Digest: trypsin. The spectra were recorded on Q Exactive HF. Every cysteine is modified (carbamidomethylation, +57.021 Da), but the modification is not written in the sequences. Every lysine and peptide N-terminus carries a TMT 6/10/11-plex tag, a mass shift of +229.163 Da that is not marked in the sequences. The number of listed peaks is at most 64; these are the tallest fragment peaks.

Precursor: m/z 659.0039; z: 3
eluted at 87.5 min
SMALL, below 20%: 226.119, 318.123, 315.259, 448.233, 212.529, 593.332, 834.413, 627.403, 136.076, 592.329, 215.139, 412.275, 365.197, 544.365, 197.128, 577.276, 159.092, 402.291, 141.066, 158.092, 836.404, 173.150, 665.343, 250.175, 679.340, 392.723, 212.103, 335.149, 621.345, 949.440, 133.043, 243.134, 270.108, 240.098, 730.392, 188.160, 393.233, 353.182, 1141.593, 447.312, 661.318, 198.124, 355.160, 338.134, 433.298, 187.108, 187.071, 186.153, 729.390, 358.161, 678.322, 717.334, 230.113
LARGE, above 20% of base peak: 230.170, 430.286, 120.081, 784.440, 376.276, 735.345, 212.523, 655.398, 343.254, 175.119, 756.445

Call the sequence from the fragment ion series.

For precursor m/z 659.0039 and charge 3+: neutral mass 1973.990 Da.

y ladder, starting at 19.018 for water plus a proton, read from the C-terminus:
y1 175.119: +156.101 = R
y2 335.149: +160.030 = C(+57.02)
y3 448.233: +113.084 = L/I
y4 577.276: +129.043 = E
y5 678.322: +101.046 = T
y6 735.345: +57.023 = G
y7 834.413: +99.068 = V
y8 949.440: +115.027 = D
Difference between MH+ and the last y ion: 1025.56 = a stretch of undetermined residues

b series, read from the N-terminus, starting from a proton (1.007):
b1 343.254: +342.247 = L/I with the terminal +229.16
b2 430.286: +87.032 = S
b4 655.398: +225.112 = a gap that fits P + Q (order open)
b5 784.440: +129.042 = E
b ion 1141.593: +357.153 = a stretch of undetermined residues

Between the cleavages of b 784.440 and y 949.440, by the precursor mass: 242.12 = a gap that fits E + L/I (order open)

What the steps support is LS{225.112}E{242.12}DVGTELCR; they leave the rest open. Any L could be I.

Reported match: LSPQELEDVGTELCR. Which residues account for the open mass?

PQ accounts for the 225.112 gap (calc. 225.111).
LE accounts for the 242.12 gap (calc. 242.127).
The whole peptide comes to 1973.993 Da, against 1973.990 measured.

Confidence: high
Matched peaks: immonium C(cam) 133.043 | y(1)-NH3+ 158.092 | y(1)+ 175.119 | internal PQ-CO 198.124 | internal EL-CO 215.139 | internal PQ 226.119 | cleaved tag 230.170 | internal EL 243.134 | a(1)+ 315.259 | y(2)-NH3+ 318.123 | y(2)+ 335.149 | b(1)+ 343.254 | internal PQE 355.160 | internal LED 358.161 | a(2)+ 402.291 | b(2)-H2O+ 412.275 | b(2)+ 430.286 | y(3)+ 448.233 | y(4)+ 577.276 | a(4)+ 627.403 | b(4)+ 655.398 | y(5)+ 678.322 | y(6)-H2O+ 717.334 | y(6)+ 735.345 | a(5)+ 756.445 | b(5)+ 784.440 | y(7)+ 834.413 | y(8)+ 949.440 | b(8)+ 1141.593